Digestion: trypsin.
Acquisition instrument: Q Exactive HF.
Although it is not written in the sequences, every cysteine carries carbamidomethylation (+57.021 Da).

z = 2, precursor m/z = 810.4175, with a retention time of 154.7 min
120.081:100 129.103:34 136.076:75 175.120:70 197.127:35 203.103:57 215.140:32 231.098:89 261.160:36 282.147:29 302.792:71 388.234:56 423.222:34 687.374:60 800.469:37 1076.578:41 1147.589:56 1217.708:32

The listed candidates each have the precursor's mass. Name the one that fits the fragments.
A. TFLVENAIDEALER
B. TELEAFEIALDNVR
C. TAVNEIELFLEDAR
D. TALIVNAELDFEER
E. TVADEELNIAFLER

Option B.

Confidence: very strong
Peaks accounted for:
120.081: F immonium
175.120: y1
203.103: a2
231.098: b2
388.234: y3
687.374: y6
800.469: y7
1076.578: y9
1147.589: y10